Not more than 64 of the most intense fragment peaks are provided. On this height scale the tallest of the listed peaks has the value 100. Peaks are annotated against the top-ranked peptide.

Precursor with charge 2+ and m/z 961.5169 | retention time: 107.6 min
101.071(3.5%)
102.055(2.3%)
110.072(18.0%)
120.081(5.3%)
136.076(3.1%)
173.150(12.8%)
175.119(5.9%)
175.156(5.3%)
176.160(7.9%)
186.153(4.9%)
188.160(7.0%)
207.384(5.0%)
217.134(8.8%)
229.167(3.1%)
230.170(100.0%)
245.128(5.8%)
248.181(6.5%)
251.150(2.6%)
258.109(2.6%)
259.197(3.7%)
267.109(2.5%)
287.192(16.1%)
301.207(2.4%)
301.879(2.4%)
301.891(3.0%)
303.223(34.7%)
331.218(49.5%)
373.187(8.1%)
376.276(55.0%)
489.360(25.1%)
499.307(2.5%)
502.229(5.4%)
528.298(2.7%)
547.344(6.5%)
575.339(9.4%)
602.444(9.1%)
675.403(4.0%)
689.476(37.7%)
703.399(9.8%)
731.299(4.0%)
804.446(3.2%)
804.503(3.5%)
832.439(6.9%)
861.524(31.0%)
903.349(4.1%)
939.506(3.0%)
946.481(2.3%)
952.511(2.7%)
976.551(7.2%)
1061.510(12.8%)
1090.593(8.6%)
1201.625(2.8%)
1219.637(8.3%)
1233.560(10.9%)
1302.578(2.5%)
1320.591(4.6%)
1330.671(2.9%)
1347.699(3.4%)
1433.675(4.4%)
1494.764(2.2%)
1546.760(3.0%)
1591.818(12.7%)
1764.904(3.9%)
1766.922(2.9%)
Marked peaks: {"y1 +K[TMT6plex]": 376.276, "y2 +L": 489.360, "y3 +L": 602.444, "y4 +S": 689.476, "y5 +D": 804.503, "y6 +G": 861.524, "y7 +D": 976.551, "y8 +N": 1090.593, "y9 +E": 1219.637, "y10 +Q": 1347.699, "y11 +F": 1494.764, "y12 +P": 1591.818, "b1 +[TMT6plex]-T": 331.218, "b3 +PF": 575.339, "b4 +Q": 703.399, "b5 +E": 832.439, "b6 +N": 946.481, "b7 +D": 1061.510, "b9 +GD": 1233.560, "b10 +S": 1320.591, "b11 +L": 1433.675, "b12 +L": 1546.760, "y9-H2O": 1201.625, "y10-NH3": 1330.671, "b10-H2O": 1302.578, "a1": 303.223, "a3": 547.344, "a4": 675.403, "a5": 804.446, "parent-H2O^2+": 952.511, "int(PF-CO)": 217.134, "int(PF)": 245.128, "int(QE)": 258.109, "int(PFQ)": 373.187, "int(PFQE)": 502.229, "int(PFQEND)": 731.299, "imm Q": 101.071, "imm E": 102.055, "imm F": 120.081, "tag ion": 230.170}
Peptide: [TMT6plex]-TPFQENDGDSLLK[TMT6plex]
Conf.: 99%
Other contenders: none close
Molecular formula: C79[13C]8H138N18[15N]2O28 | Theoretical neutral mass: 1921.0199 Da | Matched intensity: 80% | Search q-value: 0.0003 | Protein: LIM and calponin homology domains-containing protein 1 (Limch1, Q3UH68) | Location: 874-886 | Organism: Mus musculus | Precursor neutral mass: 1921.019 Da

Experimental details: Species of origin: Mus musculus. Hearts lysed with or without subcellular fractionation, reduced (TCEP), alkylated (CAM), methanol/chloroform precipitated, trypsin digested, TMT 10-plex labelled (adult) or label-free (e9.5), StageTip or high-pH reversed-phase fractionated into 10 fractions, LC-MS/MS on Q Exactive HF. The sample: material: heart; mixed conditions: sexes and strains or genotypes in one TMT set; fraction: 3. The digestion used trypsin. MS2 spectra: HCD, acquired on Q Exactive HF.